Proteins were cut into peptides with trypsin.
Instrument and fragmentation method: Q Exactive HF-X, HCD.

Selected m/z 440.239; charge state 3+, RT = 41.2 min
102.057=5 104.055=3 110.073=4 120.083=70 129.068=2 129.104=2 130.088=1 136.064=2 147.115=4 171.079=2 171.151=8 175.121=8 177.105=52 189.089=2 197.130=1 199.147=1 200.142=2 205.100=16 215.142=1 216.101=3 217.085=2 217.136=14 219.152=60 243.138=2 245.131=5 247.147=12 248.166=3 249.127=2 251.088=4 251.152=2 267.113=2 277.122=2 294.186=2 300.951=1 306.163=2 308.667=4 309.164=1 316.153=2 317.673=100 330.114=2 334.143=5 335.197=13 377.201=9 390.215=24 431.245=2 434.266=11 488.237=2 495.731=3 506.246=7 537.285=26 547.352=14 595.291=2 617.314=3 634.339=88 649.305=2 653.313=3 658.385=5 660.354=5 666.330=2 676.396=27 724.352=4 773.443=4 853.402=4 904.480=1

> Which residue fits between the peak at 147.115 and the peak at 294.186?
gap=147.071; residue=phenylalanine (F); residue mass=147.068

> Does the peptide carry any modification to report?
No, none.

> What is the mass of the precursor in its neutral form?
Mass (neutral) 1317.695 Da, computed as (m/z − 1.00728) × 3.

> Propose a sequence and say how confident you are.
VVDTMITQHFK
Estimated confidence: 0.99

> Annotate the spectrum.
  120.083 immonium F
  171.151 a2
  660.354 y5
  110.073 immonium H
  147.115 y1
  773.443 y6
  104.055 immonium M
  431.245 y3
  129.104 y1-18
  294.186 y2
  199.147 b2
  904.480 y7
  130.088 y1-17
Likely co-fragmented peptide: TNIHEAFEAMR [z=3] - y1 175.121, b2 216.101, y2 306.163, y3 377.201, y4 506.246, b5 595.291, y5 653.313, b6 666.330, y6 724.352, y7 853.402